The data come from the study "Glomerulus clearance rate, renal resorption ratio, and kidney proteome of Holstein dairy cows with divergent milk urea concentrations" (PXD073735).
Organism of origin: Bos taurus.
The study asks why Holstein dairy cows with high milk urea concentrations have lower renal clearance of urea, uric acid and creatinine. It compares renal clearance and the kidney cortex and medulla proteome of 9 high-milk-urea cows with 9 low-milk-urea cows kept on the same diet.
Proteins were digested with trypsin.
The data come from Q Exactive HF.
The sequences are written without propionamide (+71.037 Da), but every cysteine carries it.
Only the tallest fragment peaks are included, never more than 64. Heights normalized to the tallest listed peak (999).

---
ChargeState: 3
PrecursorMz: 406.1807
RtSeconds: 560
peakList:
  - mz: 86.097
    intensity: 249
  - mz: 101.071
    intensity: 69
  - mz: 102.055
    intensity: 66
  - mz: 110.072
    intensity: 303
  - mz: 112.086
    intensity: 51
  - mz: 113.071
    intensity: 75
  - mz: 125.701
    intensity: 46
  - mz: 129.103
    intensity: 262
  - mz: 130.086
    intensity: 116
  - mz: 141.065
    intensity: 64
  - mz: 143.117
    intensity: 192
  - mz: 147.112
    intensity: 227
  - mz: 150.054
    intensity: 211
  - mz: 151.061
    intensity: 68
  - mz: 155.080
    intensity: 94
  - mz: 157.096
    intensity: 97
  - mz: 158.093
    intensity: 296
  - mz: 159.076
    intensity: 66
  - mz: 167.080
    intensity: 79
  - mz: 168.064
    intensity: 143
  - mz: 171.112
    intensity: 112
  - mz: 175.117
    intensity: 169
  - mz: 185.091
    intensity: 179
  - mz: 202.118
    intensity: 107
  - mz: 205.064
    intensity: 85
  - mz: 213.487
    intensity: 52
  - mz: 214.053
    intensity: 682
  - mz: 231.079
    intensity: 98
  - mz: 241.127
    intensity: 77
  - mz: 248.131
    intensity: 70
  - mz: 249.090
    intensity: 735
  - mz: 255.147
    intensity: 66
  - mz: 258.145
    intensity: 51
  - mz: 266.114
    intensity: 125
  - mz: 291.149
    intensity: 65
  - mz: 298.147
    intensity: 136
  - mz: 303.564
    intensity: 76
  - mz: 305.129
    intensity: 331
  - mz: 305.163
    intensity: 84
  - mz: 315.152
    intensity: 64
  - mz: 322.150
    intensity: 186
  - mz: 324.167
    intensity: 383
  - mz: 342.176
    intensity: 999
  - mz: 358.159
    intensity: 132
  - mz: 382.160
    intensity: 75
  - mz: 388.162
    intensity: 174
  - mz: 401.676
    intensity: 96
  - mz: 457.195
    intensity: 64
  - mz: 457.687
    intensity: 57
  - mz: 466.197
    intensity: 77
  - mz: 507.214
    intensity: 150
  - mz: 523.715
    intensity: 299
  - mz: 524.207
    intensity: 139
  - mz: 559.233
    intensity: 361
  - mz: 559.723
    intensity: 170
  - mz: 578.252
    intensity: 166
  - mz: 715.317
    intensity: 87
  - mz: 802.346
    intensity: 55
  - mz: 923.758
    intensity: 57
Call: VADESHAGCEK
Confidence: almost certain
Modified residues: only the fixed ones; Chemical formula: C48H77N15O20S; Monoisotopic mass: 1215.5190 Da; Intensity explained: 29%; Bond coverage: 8 of 10; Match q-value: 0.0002; From protein: Albumin (ALB, P02769); Observed mass: 1215.520 Da; Termini: one end was not made by the enzyme; Order not fixed by the main ion series: G8-E10
Labelled peaks:
102.055  imm E
110.072  imm H
129.103  y1-H2O
130.086  y1-NH3
143.117  a2
147.112  y1
171.112  b2
258.145  a3
358.159  y6(2+)
401.676  y7(2+)
457.195  y8-H2O(2+)
457.687  y8-NH3(2+)
466.197  y8(2+)
507.214  y4
523.715  y9(2+)
559.233  y10(2+)
578.252  y5
715.317  y6
802.346  y7